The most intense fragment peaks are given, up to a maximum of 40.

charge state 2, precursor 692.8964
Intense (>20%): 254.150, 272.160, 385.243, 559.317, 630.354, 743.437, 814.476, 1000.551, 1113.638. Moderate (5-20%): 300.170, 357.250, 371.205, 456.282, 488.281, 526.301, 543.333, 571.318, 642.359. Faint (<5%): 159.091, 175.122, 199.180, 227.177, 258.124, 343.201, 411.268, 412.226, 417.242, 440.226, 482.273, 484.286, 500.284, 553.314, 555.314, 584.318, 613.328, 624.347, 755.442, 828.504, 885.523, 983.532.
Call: ASLLWALAAALER, probability 99%
Modified residues: none
Monoisotopic mass: 1383.7874 Da
Mass error: -6.6 ppm
Intensity explained: 90%
Bond coverage: 8 of 12
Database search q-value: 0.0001
Protein match: Aldehyde dehydrogenase family 16 member A1 (Aldh16a1, Q3T1L0)
Location: 589-601
Protein's organism: Rattus norvegicus
Observed mass: 1383.778 Da
Order not fixed by the main ion series: A1-L3, L11-R13
Assigned peaks:
  417.242 y3
  488.281 y4
  559.317 y5
  630.354 y6
  743.437 y7
  814.476 y8
  1000.551 y9
  1113.638 y10
  272.160 b3
  385.243 b4
  571.318 b5
  642.359 b6
  755.442 b7
  613.328 y6-NH3
  983.532 y9-NH3
  254.150 b3-H2O
  553.314 b5-H2O
  624.347 b6-H2O
  357.250 a4
  258.124 internal WA
  300.170 internal LW
  371.205 internal LWA
  500.284 internal SLLW
  159.091 immonium W

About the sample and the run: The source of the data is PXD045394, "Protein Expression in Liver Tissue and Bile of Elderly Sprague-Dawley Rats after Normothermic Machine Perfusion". The sample originates from Rattus norvegicus. Liver tissue homogenized and lyophilized; bile after 6 h perfusion; FASP digestion and desalting; nanoHPLC (UltiMate 3000) coupled to ESI-QTOF Impact II; ProteinScape label-free quantification, emPAI for bile. Cleavage enzyme: trypsin. Instrument for these spectra: impact II.